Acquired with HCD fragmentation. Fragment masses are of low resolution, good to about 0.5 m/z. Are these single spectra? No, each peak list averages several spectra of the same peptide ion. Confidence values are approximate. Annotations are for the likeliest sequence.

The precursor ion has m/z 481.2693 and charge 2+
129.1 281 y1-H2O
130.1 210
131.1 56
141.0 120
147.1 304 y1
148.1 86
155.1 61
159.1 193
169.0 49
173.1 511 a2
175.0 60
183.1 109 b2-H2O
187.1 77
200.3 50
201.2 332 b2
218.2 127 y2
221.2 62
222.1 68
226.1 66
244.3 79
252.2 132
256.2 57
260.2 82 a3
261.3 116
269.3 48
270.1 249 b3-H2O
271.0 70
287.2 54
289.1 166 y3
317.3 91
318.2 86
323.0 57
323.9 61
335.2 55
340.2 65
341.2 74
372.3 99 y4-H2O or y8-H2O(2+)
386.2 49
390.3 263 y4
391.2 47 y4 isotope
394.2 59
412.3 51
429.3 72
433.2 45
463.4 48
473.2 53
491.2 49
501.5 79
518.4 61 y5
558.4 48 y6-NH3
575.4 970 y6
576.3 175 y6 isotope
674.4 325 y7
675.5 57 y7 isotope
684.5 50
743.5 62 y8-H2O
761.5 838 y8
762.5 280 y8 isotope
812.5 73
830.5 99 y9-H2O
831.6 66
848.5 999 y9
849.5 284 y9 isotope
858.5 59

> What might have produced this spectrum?
ISSVGQTAAK
Reliability: confident, 99%

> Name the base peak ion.
m/z 848.5 represents y9, namely the last 9 residues (SSVGQTAAK), charge 1+.

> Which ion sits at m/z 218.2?
That peak, m/z 218.2, is y2: the last 2 residues (AK), charge 1+.